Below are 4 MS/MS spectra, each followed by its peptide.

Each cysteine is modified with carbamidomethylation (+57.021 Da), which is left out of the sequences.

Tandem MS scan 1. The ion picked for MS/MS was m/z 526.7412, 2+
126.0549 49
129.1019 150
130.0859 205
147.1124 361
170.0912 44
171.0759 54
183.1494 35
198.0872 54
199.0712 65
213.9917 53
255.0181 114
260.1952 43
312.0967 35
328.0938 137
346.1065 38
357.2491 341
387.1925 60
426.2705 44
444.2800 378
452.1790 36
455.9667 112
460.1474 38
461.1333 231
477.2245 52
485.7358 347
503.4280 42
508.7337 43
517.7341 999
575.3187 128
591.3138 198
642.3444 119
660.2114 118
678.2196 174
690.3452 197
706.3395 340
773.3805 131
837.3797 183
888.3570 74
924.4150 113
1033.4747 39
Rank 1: QSM(ox)DMSPIK 99%
Peak labels:
  129.1019 y(1)-H2O
  130.0859 y(1)-NH3
  147.1124 y(1)
  198.0872 b(2)-H2O
  199.0712 b(2)-NH3
  260.1952 y(2)
  346.1065 b(3)-NH3
  357.2491 y(3)
  426.2705 y(4)-H2O
  444.2800 y(4)
  460.1474 b(4)-H2O
  461.1333 b(4)-NH3
  517.7341 precursor-H2O^2
  575.3187 y(5)
  678.2196 b(6)-H2O
  690.3452 y(6)
  773.3805 y(7)-CH4SO
  837.3797 y(7)
  888.3570 b(8)-H2O
  924.4150 y(8)

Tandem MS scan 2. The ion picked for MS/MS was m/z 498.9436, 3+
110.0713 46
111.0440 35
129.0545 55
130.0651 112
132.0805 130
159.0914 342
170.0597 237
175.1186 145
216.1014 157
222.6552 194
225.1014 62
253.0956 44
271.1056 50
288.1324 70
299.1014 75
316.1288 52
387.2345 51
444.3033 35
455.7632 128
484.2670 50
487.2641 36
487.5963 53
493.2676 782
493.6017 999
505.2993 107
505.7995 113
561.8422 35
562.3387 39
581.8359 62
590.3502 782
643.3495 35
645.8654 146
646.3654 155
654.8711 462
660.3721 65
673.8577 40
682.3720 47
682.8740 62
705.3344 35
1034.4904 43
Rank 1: WEGLVHISELRR 99%
Peak labels:
  110.0713 imm H
  159.0914 imm W
  175.1186 y(1)
  222.6552 y(3)^2
  288.1324 a(2)
  316.1288 b(2)
  387.2345 y(6)^2
  444.3033 y(3)
  455.7632 y(7)^2
  493.2676 precursor-NH3^3
  493.6017 precursor-NH3^3 isotope
  505.2993 y(8)^2
  505.7995 y(8)^2 isotope
  561.8422 y(9)^2
  562.3387 y(9)^2 isotope
  581.8359 y(10)-NH3^2
  590.3502 y(10)^2
  643.3495 y(5)-NH3
  645.8654 y(11)-H2O^2
  646.3654 y(11)-H2O^2 isotope
  654.8711 y(11)^2
  660.3721 y(5)

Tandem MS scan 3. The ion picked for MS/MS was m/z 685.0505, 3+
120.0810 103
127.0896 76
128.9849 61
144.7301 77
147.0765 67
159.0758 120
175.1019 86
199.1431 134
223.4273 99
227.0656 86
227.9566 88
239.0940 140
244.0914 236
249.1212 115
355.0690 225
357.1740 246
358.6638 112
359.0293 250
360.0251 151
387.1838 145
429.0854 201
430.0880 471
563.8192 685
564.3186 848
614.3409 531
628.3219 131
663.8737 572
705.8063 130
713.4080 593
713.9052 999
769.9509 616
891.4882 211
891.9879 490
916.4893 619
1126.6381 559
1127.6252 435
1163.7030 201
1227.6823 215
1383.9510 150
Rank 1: TGIDQLVVTPISQAQAKQR 99%
Peak labels:
  159.0758 b(2)
  199.1431 int(VV)
  244.0914 int(DQ)
  357.1740 int(IDQ)
  387.1838 b(4)
  563.8192 y(10)^2
  564.3186 y(10)^2 isotope
  614.3409 y(11)^2
  628.3219 b(6)
  663.8737 y(12)^2
  713.4080 y(13)^2
  713.9052 y(13)^2 isotope
  769.9509 y(14)^2
  891.4882 y(16)^2
  916.4893 y(8)
  1126.6381 y(10)
  1227.6823 y(11)

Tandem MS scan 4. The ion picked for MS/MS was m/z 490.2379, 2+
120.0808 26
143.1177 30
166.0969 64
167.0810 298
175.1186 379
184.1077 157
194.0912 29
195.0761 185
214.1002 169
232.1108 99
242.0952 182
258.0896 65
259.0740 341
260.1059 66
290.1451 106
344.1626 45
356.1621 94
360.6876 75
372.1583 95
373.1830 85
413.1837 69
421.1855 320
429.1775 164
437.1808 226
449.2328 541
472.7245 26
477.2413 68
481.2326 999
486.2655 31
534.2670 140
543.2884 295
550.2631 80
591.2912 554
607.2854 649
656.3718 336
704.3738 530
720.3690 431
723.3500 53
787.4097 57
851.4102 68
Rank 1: QMLGIM(ox)DR 95%
Peak labels:
  175.1186 y(1)
  232.1108 a(2)
  242.0952 b(2)-H2O
  260.1059 b(2)
  290.1451 y(2)
  356.1621 b(3)-NH3
  360.6876 y(6)^2
  373.1830 y(3)-CH4SO
  413.1837 b(4)-NH3
  437.1808 y(3)
  481.2326 precursor-H2O^2
  486.2655 y(4)-CH4SO
  543.2884 y(5)-CH4SO
  550.2631 y(4)
  607.2854 y(5)
  656.3718 y(6)-CH4SO
  720.3690 y(6)
  787.4097 y(7)-CH4SO
  851.4102 y(7)

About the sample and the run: Organism: Homo sapiens. Proteins were cut into peptides with trypsin. The fragmentation method was HCD.